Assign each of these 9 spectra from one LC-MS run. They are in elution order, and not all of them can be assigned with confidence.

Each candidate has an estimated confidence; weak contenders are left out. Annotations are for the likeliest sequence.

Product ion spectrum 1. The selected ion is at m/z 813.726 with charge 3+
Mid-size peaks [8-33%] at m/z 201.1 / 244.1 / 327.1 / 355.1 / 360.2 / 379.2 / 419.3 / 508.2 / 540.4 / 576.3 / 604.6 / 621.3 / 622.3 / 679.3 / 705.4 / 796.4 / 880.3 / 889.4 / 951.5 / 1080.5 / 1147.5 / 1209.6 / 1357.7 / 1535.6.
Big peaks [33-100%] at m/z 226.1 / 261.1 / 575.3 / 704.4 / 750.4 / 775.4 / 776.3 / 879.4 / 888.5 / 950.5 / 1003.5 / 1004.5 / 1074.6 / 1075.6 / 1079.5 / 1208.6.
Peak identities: 244.1 [y2-NH3]; 261.1 [y2]; 360.2 [y3]; 379.2 [b3]; 508.2 [b4]; 540.4 [b9^2]; 575.3 [y5]; 576.3 [y5 M+1]; 604.6 [b10^2]; 621.3 [b5]; 622.3 [b16^3]; 704.4 [y6]; 705.4 [y6 M+1]; 750.4 [b6]; 775.4 [y7]; 879.4 [b7]; 880.3 [b7 M+1]; 888.5 [y8]; 889.4 [y8 M+1]; 950.5 [b8]; 951.5 [b8 M+1]; 1003.5 [y9]; 1004.5 [y9 M+1]; 1074.6 [y10]; 1075.6 [y10 M+1]; 1079.5 [b9]; 1080.5 [b9 M+1]; 1147.5 [b20^2]; 1208.6 [b10]; 1209.6 [b10 M+1]
Hits: {"LQHELEEAEER[+0.9840]ADIAESQVNK": "99%"}
Molecular formula: C101H163N29O41 | Intensity explained: 82% | Neutral mass: 2438.156 Da | Residues whose order the peaks leave open: L1-H3, S17-Q18

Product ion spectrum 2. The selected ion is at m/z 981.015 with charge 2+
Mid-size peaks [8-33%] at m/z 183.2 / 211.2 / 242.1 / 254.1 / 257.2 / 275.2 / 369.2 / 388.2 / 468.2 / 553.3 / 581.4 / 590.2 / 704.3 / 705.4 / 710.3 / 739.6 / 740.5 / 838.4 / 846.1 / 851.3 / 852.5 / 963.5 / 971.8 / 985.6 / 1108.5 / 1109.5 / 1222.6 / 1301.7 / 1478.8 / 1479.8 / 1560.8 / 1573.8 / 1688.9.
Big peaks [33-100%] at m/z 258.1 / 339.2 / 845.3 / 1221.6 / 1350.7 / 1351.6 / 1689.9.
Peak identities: 254.1 [b3-H2O]; 257.2 [y2-H2O]; 275.2 [y2]; 369.2 [b4]; 388.2 [y3]; 590.2 [y5]; 704.3 [y6]; 739.6 [b7]; 845.3 [y14^2]; 851.3 [y7]; 852.5 [b8]; 963.5 [y8-NH3 or b9-H2O]; 971.8 [parent-H2O^2]; 1109.5 [y9]; 1222.6 [y10]; 1351.6 [y11]; 1479.8 [y12]; 1573.8 [b14]; 1689.9 [y14]
Hits: {"ASIPLKELEQ[+0.9840]FNSDIQK": "90%"}
Molecular formula: C87H141N21O30 | Intensity explained: 51% | Neutral mass: 1960.015 Da | Residues whose order the peaks leave open: A1-I3, E9-Q10, S13-D14, Q16-K17

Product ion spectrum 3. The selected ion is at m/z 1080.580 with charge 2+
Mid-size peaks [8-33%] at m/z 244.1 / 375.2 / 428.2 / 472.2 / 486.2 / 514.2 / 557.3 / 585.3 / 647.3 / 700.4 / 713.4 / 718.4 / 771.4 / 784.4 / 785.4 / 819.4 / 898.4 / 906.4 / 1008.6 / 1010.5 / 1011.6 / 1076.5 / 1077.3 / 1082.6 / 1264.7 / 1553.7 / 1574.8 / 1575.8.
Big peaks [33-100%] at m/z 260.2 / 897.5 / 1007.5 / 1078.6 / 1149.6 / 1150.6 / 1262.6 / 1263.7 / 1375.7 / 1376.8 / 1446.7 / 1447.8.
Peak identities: 260.2 [y2]; 375.2 [y3]; 472.2 [b4]; 486.2 [y4-NH3]; 557.3 [a5]; 585.3 [b5]; 647.3 [y6]; 713.4 [b6]; 718.4 [y7]; 784.4 [b7]; 785.4 [b7 M+1]; 819.4 [y8]; 897.5 [b8]; 898.4 [b8 M+1]; 906.4 [y9]; 1007.5 [y10]; 1008.6 [y10 M+1]; 1010.5 [b9]; 1011.6 [b9 M+1]; 1078.6 [y11]; 1149.6 [y12]; 1150.6 [y12 M+1]; 1262.6 [y13]; 1263.7 [y13 M+1]; 1375.7 [y14]; 1376.8 [y14 M+1]; 1446.7 [y15]; 1447.8 [y15 M+1]; 1574.8 [y16]; 1575.8 [y16 M+1]
Hits: {"VKDELQALLAATSTAGSQDIK picked at isotope +1": "90%"}
Molecular formula: C92H159N25O34 | Intensity explained: 85% | Neutral mass: 2159.145 Da (M+1 peak) | Residues whose order the peaks leave open: V1-E4, G16-Q18, I20-K21

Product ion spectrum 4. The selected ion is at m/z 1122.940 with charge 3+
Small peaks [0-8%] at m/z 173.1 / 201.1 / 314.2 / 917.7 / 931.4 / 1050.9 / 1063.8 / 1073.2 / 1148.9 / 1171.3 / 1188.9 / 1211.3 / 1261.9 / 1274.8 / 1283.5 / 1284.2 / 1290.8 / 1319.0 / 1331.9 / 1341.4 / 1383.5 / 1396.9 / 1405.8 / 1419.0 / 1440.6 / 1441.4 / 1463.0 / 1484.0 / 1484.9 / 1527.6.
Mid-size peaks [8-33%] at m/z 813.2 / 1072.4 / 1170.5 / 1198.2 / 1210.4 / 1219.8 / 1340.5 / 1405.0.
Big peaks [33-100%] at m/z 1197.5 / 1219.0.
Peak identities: 173.1 [a2]; 201.1 [b2]; 314.2 [b3]; 813.2 [y21^3]; 917.7 [y15^2]; 931.4 [b9]; 1072.4 [y18^2]; 1170.5 [y20^2]; 1219.0 [y21^2]; 1283.5 [y22^2]; 1290.8 [y11]; 1340.5 [y23^2]; 1405.0 [y24^2]; 1440.6 [y25^2]; 1484.0 [y26^2]; 1527.6 [y27^2]
Hits: {"SLLSSAENEPPVPLVSNWRPPQPINNR[+0.9840]VVR": "20%", "SLLSSAENEPPVPLVSNWRPPQ[+0.9840]PINNRVVR": "5%", "SLLSSAENEPPVPLVSNWRPPQPINN[+0.9840]RVVR": "5%"}
Same sequence; the site is what is uncertain.
Neutral mass: 3365.798 Da

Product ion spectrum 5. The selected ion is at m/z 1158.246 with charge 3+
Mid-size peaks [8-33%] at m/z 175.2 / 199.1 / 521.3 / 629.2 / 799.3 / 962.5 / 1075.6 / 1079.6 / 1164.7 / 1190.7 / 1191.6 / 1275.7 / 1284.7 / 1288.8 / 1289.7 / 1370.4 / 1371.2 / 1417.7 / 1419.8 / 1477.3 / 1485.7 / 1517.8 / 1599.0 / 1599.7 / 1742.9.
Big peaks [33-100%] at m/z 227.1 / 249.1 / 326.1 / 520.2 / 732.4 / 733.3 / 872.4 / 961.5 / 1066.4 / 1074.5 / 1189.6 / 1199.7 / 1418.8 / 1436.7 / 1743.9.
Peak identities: 175.2 [y1]; 249.1 [a2]; 520.2 [y4]; 732.4 [y6]; 872.4 [y15^2]; 961.5 [y8]; 1066.4 [y29^3]; 1074.5 [y9]; 1075.6 [y9 M+1]; 1189.6 [y10]; 1190.7 [y10 M+1]; 1199.7 [y21^2]; 1275.7 [y23-H2O^2]; 1284.7 [y23^2]; 1288.8 [y11]; 1417.7 [y12]; 1436.7 [y26^2]; 1477.3 [b27^2]; 1485.7 [b14-NH3 or y27^2]; 1599.0 [y29^2]; 1599.7 [b15-NH3]; 1742.9 [y15]
Hits: {"YLPEVMGDGLAN[+0.9840]QINNPEVEVDITKPDMTIR": "10%", "YLPEVMGDGLANQINN[+0.9840]PEVEVDITKPDMTIR": "10%", "YLPEVMGDGLANQ[+0.9840]INNPEVEVDITKPDMTIR": "10%", "YLPEVMGDGLANQIN[+0.9840]NPEVEVDITKPDMTIR": "10%"}
Same sequence; the site is what is uncertain.
Neutral mass: 3471.716 Da

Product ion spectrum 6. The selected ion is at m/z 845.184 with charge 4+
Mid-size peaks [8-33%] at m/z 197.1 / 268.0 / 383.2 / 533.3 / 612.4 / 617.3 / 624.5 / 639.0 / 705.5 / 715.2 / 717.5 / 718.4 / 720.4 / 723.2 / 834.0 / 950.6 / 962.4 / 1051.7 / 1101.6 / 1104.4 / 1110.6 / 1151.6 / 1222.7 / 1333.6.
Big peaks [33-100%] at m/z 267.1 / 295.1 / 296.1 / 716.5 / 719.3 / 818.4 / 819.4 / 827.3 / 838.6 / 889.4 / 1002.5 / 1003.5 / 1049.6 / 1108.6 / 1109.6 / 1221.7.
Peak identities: 267.1 [a2]; 295.1 [b2]; 383.2 [y3]; 705.5 [y6-H2O]; 716.5 [y20^3]; 723.2 [y6]; 838.6 [y7]; 1333.6 [y12-NH3 or y24-H2O^2]
Hits: {"FFVDGQWVHDPSEPVVTSQLGTIN[+0.9840]NLIHVK": "50%", "FFVDGQWVHDPSEPVVTSQ[+0.9840]LGTINNLIHVK": "20%", "FFVDGQWVHDPSEPVVTSQLGTINN[+0.9840]LIHVK": "10%"}
Same sequence; the site is what is uncertain.
Neutral mass: 3376.707 Da

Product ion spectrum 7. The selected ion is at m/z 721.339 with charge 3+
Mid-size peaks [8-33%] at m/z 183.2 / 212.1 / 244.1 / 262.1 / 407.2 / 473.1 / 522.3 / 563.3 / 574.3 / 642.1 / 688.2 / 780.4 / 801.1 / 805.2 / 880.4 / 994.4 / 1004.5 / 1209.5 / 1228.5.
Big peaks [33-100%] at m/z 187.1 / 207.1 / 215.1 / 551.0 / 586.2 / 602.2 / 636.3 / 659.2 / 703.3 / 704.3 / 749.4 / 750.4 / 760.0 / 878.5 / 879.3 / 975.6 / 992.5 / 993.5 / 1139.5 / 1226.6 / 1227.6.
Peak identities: 187.1 [a2]; 215.1 [b2]; 262.1 [y4^2]; 407.2 [y3]; 522.3 [y4]; 602.2 [b6]; 636.3 [y5]; 642.1 [b12^2 or b7-NH3]; 659.2 [b7]; 749.4 [y6]; 780.4 [y13^2]; 878.5 [y7]; 879.3 [y7 M+1]; 992.5 [y8]; 1139.5 [y9]; 1209.5 [y10-NH3]; 1226.6 [y10]; 1227.6 [y10 M+1]
Hits: {"VDTDGNGYISFNELNDLFK picked at isotope +1": "55%", "VDTDGN[+0.9840]GYISFNELNDLFK": "30%"}
Neutral mass: 2160.995 Da (M+1 peak)

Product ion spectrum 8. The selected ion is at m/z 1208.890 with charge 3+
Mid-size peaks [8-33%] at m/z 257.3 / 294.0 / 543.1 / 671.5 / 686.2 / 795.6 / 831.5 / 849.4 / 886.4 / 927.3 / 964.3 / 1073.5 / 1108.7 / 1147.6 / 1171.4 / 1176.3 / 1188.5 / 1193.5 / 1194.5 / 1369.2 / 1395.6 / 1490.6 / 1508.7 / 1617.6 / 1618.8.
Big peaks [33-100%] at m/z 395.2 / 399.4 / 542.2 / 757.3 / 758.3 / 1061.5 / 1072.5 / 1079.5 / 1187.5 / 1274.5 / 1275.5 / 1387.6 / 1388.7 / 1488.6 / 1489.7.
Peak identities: 294.0 [y2]; 395.2 [y3]; 542.2 [y4]; 686.2 [b6]; 757.3 [y6]; 849.4 [b7]; 886.4 [y7]; 1072.5 [y8]; 1073.5 [y8 M+1]; 1079.5 [b9]; 1187.5 [y9]; 1188.5 [y9 M+1]; 1274.5 [y10]; 1275.5 [y10 M+1]; 1387.6 [y11]; 1388.7 [y11 M+1]; 1488.6 [y12]; 1489.7 [y12 M+1]; 1617.6 [y13]
Hits: {"EALKDEYDDLSDLTAAQQETLSDWESQFTFK picked at isotope +1": "75%"}
Neutral mass: 3623.648 Da (M+1 peak)

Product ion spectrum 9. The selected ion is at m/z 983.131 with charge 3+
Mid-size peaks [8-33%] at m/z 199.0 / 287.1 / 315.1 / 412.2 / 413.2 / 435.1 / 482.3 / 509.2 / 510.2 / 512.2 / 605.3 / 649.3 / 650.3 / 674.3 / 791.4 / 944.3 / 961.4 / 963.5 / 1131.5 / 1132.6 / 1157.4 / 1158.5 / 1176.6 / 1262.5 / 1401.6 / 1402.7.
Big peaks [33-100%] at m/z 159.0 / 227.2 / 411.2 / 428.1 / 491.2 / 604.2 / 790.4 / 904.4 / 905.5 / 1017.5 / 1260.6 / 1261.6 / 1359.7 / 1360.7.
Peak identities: 159.0 [W immonium]; 287.1 [a2]; 315.1 [b2]; 411.2 [b3-NH3]; 428.1 [b3]; 491.2 [y4]; 509.2 [b4-H2O or y9^2]; 510.2 [b4-NH3]; 604.2 [y5]; 605.3 [y5 M+1]; 674.3 [b5]; 790.4 [y7]; 791.4 [y7 M+1]; 904.4 [y8]; 944.3 [y16^2]; 961.4 [b8]; 1017.5 [y9]; 1131.5 [y10]; 1158.5 [b10-NH3]; 1260.6 [y11]; 1261.6 [y11 M+1]; 1359.7 [y12]; 1401.6 [b12]
Hits: {"QWIVFDGDVDPEWVENLNSVLDDNK picked at isotope +1": "75%", "QWIVFDGDVDPEWVEN[+0.9840]LNSVLDDNK": "15%"}
The extra dalton could be deamidation or an isotope peak.
Neutral mass: 2946.371 Da (M+1 peak)

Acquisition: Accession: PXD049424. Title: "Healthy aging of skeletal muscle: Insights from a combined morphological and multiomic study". Taxonomy: Homo sapiens. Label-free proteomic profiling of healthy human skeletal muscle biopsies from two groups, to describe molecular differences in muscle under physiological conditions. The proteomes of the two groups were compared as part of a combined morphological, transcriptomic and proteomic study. Recorded for this sample: material: skeletal muscle biopsy; clinical group: healthy (no neuromuscular disorder); extract: whole tissue protein lysate, tryptic digest. The peptides come from proteins digested with trypsin. Setup: Orbitrap Fusion Lumos, HCD. Low-resolution MS/MS; allow 0.5 m/z on fragment masses.